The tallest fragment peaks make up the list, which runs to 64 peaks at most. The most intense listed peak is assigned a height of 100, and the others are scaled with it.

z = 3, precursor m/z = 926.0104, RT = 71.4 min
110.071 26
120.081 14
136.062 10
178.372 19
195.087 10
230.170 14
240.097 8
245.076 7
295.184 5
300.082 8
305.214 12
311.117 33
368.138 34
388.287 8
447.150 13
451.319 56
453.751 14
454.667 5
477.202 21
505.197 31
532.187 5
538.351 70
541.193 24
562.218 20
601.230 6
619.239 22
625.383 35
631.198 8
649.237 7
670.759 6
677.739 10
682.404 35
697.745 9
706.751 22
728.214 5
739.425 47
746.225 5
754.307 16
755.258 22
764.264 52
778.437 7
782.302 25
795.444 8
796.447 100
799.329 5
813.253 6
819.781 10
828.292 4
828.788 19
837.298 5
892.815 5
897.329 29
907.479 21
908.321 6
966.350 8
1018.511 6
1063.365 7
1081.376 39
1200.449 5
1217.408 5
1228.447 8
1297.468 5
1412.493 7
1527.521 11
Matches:
1. [Acetyl]-MHGHGGYDS[Phospho]DFS[Phospho]DDEQGGGSSK[TMTpro], probability 99%
Calculated mass: 2775.0118 Da; Precursor mass error: -0.9 ppm; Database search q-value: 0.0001; Species: Mus musculus; Measured neutral mass: 2775.009 Da; Residues the ladder does not order: M1-H2, S9-Q16
Fragment ions: imm. H = 110.071 | imm. F = 120.081 | int HG = 195.087 | int DE = 245.076 | whole tag = 305.214 | b2 = 311.117 | b3 = 368.138 | y1 = 451.319 | y7-H2O^2+ = 453.751 | a4 = 477.202 | b4 = 505.197 | y2 = 538.351 | b10-H3PO4^2+ = 541.193 | b5 = 562.218 | b6-H2O = 601.230 | b6 = 619.239 | y3 = 625.383 | y4 = 682.404 | y5 = 739.425 | a7 = 754.307 | y6-H2O = 778.437 | b7 = 782.302 | y6 = 796.447 | b14-H3PO4^2+ = 813.253 | b8 = 897.329 | y7-NH3 = 907.479 | b9-H3PO4 = 966.350 | b10-H3PO4 = 1081.376 | b11-H3PO4 = 1228.447

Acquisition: Material from Mus musculus was analysed. Experimental condition: material: pancreas tissue; extract: phosphopeptide enrichment (Fe-NTA). For digestion, trypsin was used. The measurements used Orbitrap Fusion Lumos as the mass spectrometer and HCD for fragmentation.